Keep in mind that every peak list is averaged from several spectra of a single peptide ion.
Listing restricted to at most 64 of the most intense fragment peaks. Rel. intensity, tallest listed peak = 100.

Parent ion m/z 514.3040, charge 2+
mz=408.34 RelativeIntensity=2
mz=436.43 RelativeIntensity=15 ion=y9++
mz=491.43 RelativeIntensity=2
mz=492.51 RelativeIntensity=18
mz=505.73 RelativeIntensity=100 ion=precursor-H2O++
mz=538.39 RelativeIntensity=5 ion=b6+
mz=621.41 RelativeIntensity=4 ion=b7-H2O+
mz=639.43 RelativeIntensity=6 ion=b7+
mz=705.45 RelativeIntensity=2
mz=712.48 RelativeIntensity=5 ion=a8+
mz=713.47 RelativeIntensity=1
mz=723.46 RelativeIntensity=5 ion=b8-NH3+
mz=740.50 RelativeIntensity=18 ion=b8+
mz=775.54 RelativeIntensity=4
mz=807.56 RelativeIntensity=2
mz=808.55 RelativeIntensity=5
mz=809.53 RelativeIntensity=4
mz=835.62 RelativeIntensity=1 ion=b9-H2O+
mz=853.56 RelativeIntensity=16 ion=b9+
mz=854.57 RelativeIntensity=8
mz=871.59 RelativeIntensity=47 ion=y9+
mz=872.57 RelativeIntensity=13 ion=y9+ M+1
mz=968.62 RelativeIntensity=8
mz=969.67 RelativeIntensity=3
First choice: RPGGGITTLR (99%)
Mods: none | Monoisotopic mass: 1026.5934 Da | Explained intensity: 80% | Order not shown by the fragments: P2-I6

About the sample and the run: The biological source of the sample is Zea mays. Tandem mass spectra were obtained by HCD. Fragments were measured at unit resolution, so match them within 0.5 m/z.